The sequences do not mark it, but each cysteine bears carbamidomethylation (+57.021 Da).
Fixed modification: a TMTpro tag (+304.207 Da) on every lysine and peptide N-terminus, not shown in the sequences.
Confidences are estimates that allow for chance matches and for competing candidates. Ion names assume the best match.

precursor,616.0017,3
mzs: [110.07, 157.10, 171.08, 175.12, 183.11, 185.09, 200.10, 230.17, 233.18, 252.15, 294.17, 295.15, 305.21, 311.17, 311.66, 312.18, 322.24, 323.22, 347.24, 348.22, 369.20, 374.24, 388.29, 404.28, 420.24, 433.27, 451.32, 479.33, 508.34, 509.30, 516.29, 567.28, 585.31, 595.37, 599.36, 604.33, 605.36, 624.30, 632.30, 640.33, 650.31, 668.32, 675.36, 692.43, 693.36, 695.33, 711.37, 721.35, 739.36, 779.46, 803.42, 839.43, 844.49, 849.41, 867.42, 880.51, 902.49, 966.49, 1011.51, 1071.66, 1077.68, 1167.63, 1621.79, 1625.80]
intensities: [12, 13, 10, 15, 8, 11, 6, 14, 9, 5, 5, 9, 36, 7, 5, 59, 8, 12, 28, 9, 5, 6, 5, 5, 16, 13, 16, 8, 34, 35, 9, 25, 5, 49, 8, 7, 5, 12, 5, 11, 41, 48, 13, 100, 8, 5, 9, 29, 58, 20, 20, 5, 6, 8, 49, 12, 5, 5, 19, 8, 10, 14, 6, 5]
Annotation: 157.10 int. SP-CO | 185.09 int. SP | 200.10 int. AQ | 305.21 tag ion | 420.24 b1 | 451.32 y1 | 508.34 y2 | 567.28 b2 | 595.37 y3 | 604.33 b3-CH4SO | 640.33 a3 | 650.31 b3-H2O | 668.32 b3 | 675.36 b4-CH4SO | 692.43 y4 | 711.37 a4 | 721.35 b4-H2O | 739.36 b4 | 779.46 y5 | 803.42 b5-CH4SO | 839.43 a5 | 849.41 b5-H2O | 867.42 b5 | 880.51 y6 | 902.49 b6-CH4SO | 966.49 b6
What it could be:
- DM(ox)TAQVTSPSGK [99%]
Modifications: oxidation on M2; Molecular formula: C65[13C]14H134N16[15N]4O27S; Calculated monoisotopic mass: 1844.9799 Da; Precursor error: +1.8 ppm; Bonds covered: 11 of 11; From protein: Filamin-A isoform X1 (FLNA, A0A9F2N943); Location: 2181-2192; Organism: Python bivittatus; Precursor neutral mass: 1844.983 Da; Order not fixed by the main ion series: none

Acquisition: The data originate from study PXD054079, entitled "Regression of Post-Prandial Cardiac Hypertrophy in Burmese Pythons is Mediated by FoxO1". Species of origin: Python bivittatus. Recorded for this sample: material: heart ventricle tissue; mixed: pooled feeding timepoints (TMT multiplex). Proteins were proteolysed with trypsin. Mass spectrometer: Q Exactive HF-X. The software merged each recognised isotope cluster into one peak at charge 1.